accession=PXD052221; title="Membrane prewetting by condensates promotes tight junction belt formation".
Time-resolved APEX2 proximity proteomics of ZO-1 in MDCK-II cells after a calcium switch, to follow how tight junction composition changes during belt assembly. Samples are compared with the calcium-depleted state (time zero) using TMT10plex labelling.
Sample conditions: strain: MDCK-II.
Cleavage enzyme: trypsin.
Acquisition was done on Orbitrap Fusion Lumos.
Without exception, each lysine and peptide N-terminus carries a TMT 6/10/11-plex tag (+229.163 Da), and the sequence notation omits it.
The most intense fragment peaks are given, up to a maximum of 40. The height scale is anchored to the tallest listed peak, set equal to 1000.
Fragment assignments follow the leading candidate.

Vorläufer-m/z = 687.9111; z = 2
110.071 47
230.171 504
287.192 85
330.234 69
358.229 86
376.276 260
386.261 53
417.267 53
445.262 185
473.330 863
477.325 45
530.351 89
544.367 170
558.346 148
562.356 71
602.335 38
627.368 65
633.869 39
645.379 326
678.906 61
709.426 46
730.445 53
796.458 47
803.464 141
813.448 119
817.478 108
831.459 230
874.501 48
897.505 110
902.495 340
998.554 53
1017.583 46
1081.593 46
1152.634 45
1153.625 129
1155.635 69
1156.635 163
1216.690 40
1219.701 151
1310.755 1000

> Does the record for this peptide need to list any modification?
The answer is no.

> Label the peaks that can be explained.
{"376.276": "y1 +K", "473.330": "y2 +P", "544.367": "y3 +A", "730.445": "y4 +W", "817.478": "y5 +S", "287.192": "b1 +G", "358.229": "b2 +A", "445.262": "b3 +S", "558.346": "b4 +L", "645.379": "b5 +S", "831.459": "b6 +W", "902.495": "b7 +A", "627.368": "b5-18", "813.448": "b6-18", "330.234": "a2", "417.267": "a3", "530.351": "a4", "803.464": "a6", "874.501": "a7", "678.906": "precursor-18(2+)", "230.171": "intact tag"}

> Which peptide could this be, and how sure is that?
GASLSWAPK (confidence 99%)